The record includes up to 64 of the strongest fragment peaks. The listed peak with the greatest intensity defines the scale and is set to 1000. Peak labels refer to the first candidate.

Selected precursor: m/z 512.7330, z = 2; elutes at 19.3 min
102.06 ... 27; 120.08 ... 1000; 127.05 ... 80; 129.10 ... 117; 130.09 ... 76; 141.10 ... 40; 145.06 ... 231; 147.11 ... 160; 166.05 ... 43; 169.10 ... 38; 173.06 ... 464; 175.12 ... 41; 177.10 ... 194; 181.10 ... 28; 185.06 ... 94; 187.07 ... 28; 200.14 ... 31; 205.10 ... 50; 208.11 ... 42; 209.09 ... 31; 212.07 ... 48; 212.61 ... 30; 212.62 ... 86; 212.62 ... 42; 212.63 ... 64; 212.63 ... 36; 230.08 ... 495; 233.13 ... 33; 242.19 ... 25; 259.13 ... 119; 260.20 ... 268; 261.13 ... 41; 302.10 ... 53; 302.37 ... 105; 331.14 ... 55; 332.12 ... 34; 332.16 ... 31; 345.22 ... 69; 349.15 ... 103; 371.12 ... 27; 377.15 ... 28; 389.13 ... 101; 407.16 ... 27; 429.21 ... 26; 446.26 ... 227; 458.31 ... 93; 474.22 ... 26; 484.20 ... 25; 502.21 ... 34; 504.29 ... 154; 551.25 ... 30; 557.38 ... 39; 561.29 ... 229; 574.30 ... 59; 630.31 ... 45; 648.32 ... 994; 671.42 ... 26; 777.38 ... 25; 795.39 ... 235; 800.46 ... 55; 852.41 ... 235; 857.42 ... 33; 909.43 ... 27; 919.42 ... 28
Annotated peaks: 147.11 y1 +K, 260.20 y2 +L, 446.26 y4 +GE, 561.29 y5 +D, 648.32 y6 +S, 795.39 y7 +F, 852.41 y8 +G, 909.43 y9 +G, 173.06 b2 +DG, 230.08 b3 +G, 377.15 b4 +F, 129.10 y1-H2O, 130.09 y1-NH3, 242.19 y2-H2O, 630.31 y6-H2O, 777.38 y7-H2O, 212.07 b3-H2O, 145.06 a2, 349.15 a4, 177.10 GF-CO internal, 187.07 GE internal, 205.10 GF internal, 302.10 DGE internal, 389.13 SDGE internal, 407.16 GFSD internal, 102.06 imm. E, 120.08 imm. F
Possible identities: {"DGGFSDGELK": "firm, 99%"}
Molecular formula: C43H65N11O18 | Theoretical neutral mass: 1023.4509 Da | Precursor mass error: +0.5 ppm | Cleavages seen: 8 of 9 | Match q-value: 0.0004 | Measured neutral mass: 1023.451 Da
Further peaks fit a co-eluting peptide: QPENVIAVR (2+), giving 175.12 y1, 345.22 y3, 458.31 y4, 557.38 y5, 671.42 y6, 800.46 y7

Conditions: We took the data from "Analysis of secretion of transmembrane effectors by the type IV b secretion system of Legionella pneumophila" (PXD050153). The sample is from Legionella pneumophila. Digested with trypsin. The mass spectrometer used was Q Exactive, with HCD as the fragmentation method.